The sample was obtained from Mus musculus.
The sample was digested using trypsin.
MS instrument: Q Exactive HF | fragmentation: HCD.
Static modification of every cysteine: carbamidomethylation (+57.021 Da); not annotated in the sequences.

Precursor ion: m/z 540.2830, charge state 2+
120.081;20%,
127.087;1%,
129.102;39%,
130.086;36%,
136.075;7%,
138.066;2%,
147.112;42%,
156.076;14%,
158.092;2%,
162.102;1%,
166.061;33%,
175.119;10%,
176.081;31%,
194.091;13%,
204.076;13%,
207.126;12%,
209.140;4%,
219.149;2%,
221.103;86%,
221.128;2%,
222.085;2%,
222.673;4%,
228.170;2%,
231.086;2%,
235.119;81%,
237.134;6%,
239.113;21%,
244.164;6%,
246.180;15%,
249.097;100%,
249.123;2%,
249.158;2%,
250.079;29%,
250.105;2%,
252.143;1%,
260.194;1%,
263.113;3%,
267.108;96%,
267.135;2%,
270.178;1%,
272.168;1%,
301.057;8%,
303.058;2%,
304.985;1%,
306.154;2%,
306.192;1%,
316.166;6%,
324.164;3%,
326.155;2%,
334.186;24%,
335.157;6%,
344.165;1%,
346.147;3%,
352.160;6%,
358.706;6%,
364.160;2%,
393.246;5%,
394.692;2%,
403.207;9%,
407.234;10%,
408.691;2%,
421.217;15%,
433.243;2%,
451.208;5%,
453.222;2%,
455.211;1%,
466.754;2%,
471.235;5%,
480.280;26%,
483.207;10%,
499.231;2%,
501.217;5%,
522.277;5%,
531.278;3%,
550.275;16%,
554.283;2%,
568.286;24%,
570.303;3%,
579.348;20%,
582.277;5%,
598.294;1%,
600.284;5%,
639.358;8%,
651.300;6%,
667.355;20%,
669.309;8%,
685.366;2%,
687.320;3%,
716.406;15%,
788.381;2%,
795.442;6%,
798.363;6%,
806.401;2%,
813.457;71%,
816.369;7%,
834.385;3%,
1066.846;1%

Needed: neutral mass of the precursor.
1078.551 Da, found by subtracting 1.00728 from the m/z and multiplying the difference by 2.

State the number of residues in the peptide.
Length: 9 residues.

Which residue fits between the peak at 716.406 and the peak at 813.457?
The distance between the peaks is 97.051, which fits the residue mass of proline (P), 97.053.

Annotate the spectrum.
147.11 y1 +K; 246.18 y2 +V; 393.25 y3 +F; 480.28 y4 +S; 579.35 y5 +V; 716.41 y6 +H; 358.71 y6^2; 813.46 y7 +P; 407.23 y7^2; 267.11 b2 +EH; 364.16 b3 +P; 501.22 b4 +H; 600.28 b5 +V; 687.32 b6 +S; 344.17 b6^2; 834.39 b7 +F; 129.10 y1-H2O; 130.09 y1-NH3; 228.17 y2-H2O; 795.44 y7-H2O; 466.75 y8-H2O^2; 249.10 b2-H2O; 346.15 b3-H2O; 483.21 b4-H2O; 582.28 b5-H2O; 669.31 b6-H2O; 335.16 b6-H2O^2; 816.37 b7-H2O; 408.69 b7-H2O^2; 239.11 a2; 531.28 precursor-H2O^2; 209.14 int. HV-CO; 235.12 int. HP; 237.13 int. HV; 306.15 int. HVS-H2O; 324.16 int. HVS; 334.19 int. PHV; 421.22 int. PHVS; 433.24 int. VSFV; 471.24 int. HVSF; 568.29 int. PHVSF; 667.36 int. PHVSFV; 120.08 imm F

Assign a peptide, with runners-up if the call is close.
EHPHVSFVK (secure, 99%)

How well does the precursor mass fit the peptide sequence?
The error is -4.2 ppm relative to the theoretical m/z of 540.2853.

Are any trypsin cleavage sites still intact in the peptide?
Missed sites: 0.

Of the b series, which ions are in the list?
b2, b3, b4, b5, b6 and b7.